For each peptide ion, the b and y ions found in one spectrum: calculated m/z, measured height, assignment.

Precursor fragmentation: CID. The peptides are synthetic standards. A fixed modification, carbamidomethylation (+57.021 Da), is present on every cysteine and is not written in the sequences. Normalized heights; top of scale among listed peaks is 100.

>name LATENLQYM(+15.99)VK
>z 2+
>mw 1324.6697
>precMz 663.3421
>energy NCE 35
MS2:
246.181:5 y2
286.176:5 b3
393.217:28 y3
399.215:1 y6^2
415.219:7 b4
456.236:1 y7^2
520.758:2 y8^2
529.262:7 b5
556.280:67 y4
571.282:100 y9^2
606.800:18 y10^2
642.346:16 b6
684.339:63 y5
770.404:20 b7
797.423:29 y6
911.466:56 y7
933.468:8 b8
1040.508:17 y8
1080.503:9 b9
1141.556:22 y9
1179.571:20 b10
1212.593:2 y10

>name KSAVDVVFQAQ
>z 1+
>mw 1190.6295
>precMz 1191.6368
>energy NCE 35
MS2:
346.172:1 y3
386.240:2 b4
493.241:3 y4
501.267:6 b5
592.309:1 y5
600.335:13 b6
691.377:4 y6
699.404:34 b7
806.404:1 y7
846.472:30 b8
905.473:1 y8
974.531:54 b9
976.510:1 y9
1045.568:100 b10
1063.542:5 y10

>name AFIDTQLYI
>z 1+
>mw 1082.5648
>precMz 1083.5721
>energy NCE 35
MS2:
332.197:1 b3
447.224:2 b4
536.308:5 y4
548.271:1 b5
637.356:1 y5
676.330:22 b6
752.383:2 y6
789.414:54 b7
865.467:2 y7
952.477:100 b8

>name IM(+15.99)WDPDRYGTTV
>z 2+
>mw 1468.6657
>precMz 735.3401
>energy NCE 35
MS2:
219.134:7 y2
261.127:26 b2
320.182:3 y3
377.203:1 y4
406.201:1 y7^2
447.206:12 b3
512.241:1 y9^2
540.266:10 y5
547.242:6 b8^2
562.233:49 b4
575.753:3 b9^2
605.280:9 y10^2
626.277:27 b10^2
659.286:43 b5
676.801:58 b11^2
678.798:12 y11^2
696.367:9 y6
774.313:6 b6
811.394:2 y7
908.447:100 y8
930.414:21 b7
1023.474:26 y9
1093.477:20 b8
1150.499:12 b9
1209.553:84 y10
1251.546:37 b10
1352.594:1 b11
1356.589:1 y11

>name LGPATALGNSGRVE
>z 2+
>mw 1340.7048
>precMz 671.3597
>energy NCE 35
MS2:
247.129:4 y2
268.166:1 b3
339.203:5 b4
403.230:5 y3
416.220:1 y8^2
440.250:5 b5
460.251:13 y4
502.262:1 y10^2
511.287:18 b6
547.283:15 y5
548.299:45 b12^2
586.307:100 y12^2
597.833:41 b13^2
614.818:16 y13^2
624.372:31 b7
661.326:17 y6
681.393:3 b8
718.348:97 y7
795.436:2 b9
831.432:56 y8
882.468:4 b10
902.469:40 y9
939.489:2 b11
1003.517:29 y10
1074.554:3 y11
1095.591:10 b12
1171.607:1 y12
1194.659:1 b13
1228.628:1 y13

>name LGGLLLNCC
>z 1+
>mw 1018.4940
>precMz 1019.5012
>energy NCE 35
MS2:
339.079:43 y2
341.218:25 b4
453.122:87 y3
454.302:54 b5
566.206:100 y4
567.386:82 b6
679.290:73 y5
681.429:69 b7
792.374:13 y6
841.460:64 b8
849.396:65 y7
906.417:15 y8

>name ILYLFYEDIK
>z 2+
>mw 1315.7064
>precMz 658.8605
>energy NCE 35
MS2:
227.175:16 b2
260.197:4 y2
334.169:1 y5^2
375.224:5 y3
390.239:27 b3
464.245:1 y7^2
503.323:14 b4
504.266:10 y4
545.776:15 y8^2
602.318:2 y9^2
650.391:15 b5
667.330:27 y5
813.455:6 b6
814.398:72 y6
927.482:38 y7
942.497:5 b7
1057.524:8 b8
1090.546:100 y8
1170.608:7 b9
1203.630:4 y9

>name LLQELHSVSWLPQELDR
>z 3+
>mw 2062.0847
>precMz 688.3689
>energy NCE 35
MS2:
202.119:1 y3^2
227.175:2 b2
290.146:2 y2
355.234:3 b3
379.196:35 y6^2
403.230:7 y3
411.229:3 b7^2
435.738:9 y7^2
460.764:2 b8^2
484.277:4 b4
504.280:3 b9^2
528.777:5 y8^2
532.273:10 y4
572.293:6 y9^2
597.319:30 b10^2
597.361:30 b5
621.828:5 y10^2
653.861:60 b11^2
660.331:53 y5
665.344:3 y11^2
702.388:1 b12^2
733.873:4 y12^2
734.420:2 b6
757.384:100 y6
766.417:2 b13^2
790.415:3 y13^2
821.452:3 b7
830.938:5 b14^2
854.936:2 y14^2
870.468:11 y7
887.480:3 b15^2
918.966:9 y15^2
920.520:10 b8
975.508:2 y16^2
1007.552:3 b9
1056.547:2 y8
1143.579:3 y9
1193.631:11 b10
1242.648:1 y10
1306.715:18 b11
1466.739:1 y12

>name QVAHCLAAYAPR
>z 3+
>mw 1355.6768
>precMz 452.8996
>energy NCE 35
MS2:
172.108:1 y3^2
175.119:6 y1
228.134:9 b2
253.640:22 y4^2
272.172:16 y2
289.158:18 y5^2
298.634:2 b5^2
299.171:1 b3
324.677:12 y6^2
343.209:48 y3
355.176:16 b6^2
390.695:39 b7^2
426.213:32 b8^2
436.230:17 b4
461.234:10 y8^2
506.272:77 y4
507.745:38 b9^2
529.764:6 y9^2
543.263:12 b10^2
565.282:100 y10^2
577.309:65 y5
591.790:5 b11^2
596.261:6 b5
614.816:9 y11^2
648.346:28 y6
709.345:4 b6
761.430:3 y7
780.382:7 b7
851.419:4 b8
1014.483:1 b9